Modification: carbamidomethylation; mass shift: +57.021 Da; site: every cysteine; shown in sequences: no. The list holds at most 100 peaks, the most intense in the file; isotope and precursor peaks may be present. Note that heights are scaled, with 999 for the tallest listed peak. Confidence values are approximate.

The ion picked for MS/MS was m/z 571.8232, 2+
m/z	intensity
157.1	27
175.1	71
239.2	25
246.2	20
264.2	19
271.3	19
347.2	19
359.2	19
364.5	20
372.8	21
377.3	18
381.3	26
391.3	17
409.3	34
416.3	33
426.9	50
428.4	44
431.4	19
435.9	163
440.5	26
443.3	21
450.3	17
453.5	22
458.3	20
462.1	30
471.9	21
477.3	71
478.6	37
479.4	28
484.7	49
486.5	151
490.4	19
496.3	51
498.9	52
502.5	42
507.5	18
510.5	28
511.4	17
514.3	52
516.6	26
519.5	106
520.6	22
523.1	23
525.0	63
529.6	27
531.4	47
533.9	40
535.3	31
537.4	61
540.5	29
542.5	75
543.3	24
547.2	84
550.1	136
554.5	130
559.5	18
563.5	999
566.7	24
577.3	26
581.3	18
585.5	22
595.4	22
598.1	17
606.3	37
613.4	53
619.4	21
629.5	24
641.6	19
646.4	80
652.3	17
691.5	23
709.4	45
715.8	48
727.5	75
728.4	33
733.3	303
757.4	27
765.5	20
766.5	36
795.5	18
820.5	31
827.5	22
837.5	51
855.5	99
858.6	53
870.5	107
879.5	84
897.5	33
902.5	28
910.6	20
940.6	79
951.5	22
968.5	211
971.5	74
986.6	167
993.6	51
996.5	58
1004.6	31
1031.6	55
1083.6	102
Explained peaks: 175.1 y1 +R, 416.3 y3 +QL, 629.5 y5 +VN, 757.4 y6 +Q, 858.6 y7 +T, 986.6 y8 +Q, 514.3 b4, 613.4 b5 +V, 727.5 b6 +N, 855.5 b7 +Q, 968.5 b8 +L, 496.3 b4-H2O, 595.4 b5-H2O, 709.4 b6-H2O, 837.5 b7-H2O, 951.5 b8-NH3, 940.6 a8, 728.4 b6 isotope
Possible sequences:
  RQTQVNQLR: 0.99
Precursor error: +0.2 ppm
Explained intensity: 20%
Order taken from the database: none

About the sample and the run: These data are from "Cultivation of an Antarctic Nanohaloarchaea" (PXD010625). The sample: run type: fraction series; organism: Candidatus Nanohaloarchaeum antarcticus with Halorubrum lacusprofundi (enrichment co-culture); material: cells (whole cell protein extract); extract: SDS-PAGE gel slice, in-gel trypsin digest; fraction: gel slice below 52 kDa. Proteins were cut into peptides with trypsin. Run on Orbitrap Fusion Lumos. Low-resolution MS/MS; allow 0.5 m/z on fragment masses.